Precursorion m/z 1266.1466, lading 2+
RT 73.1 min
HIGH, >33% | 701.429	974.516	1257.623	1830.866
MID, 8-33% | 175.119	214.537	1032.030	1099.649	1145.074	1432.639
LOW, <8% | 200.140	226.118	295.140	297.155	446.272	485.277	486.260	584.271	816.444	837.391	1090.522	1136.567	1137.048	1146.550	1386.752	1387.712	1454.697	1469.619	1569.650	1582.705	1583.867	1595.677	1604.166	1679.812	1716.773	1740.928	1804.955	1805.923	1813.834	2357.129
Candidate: NKPEDYQGGRTGEAIVDAALSALR
How sure: 90%
Competing matches: n/a
Elemental formula: C107H175N33O38 | Monoisotopic mass: 2530.2776 Da | Precursor error: +0.4 ppm | Intensity explained: 82% | Bonds covered: 9 of 23 | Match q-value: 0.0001 | Protein match: Protein disulfide-isomerase A6 (Pdia6, Q922R8) | Residues: 109-132 | Protein's organism: Mus musculus | Measured neutral mass: 2530.279 Da | Stretches of unproven order: N1-K2, P3-E4, Y6-R10, T11-E13, A14-V16, A18-L20, S21-L23
Identified fragments: 175.119 = y1, 226.118 = b2-NH3, 446.272 = y4, 584.271 = b5, 701.429 = y7, 816.444 = y8, 974.516 = y19^2+, 1032.030 = y20^2+, 1099.649 = y11, 1136.567 = y22-NH3^2+, 1145.074 = y22^2+, 1257.623 = precursor-NH3^2+, 1386.752 = y14, 1432.639 = b13, 1813.834 = b17-NH3, 1830.866 = b17, 2357.129 = b23

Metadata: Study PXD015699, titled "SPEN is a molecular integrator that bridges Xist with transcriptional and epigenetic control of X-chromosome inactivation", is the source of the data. Sample organism: Mus musculus. Conditions of this sample: material: nuclear extract; extract: GFP-trap immunoprecipitate. Digested with trypsin. MS2 spectra: HCD, acquired on Q Exactive HF-X.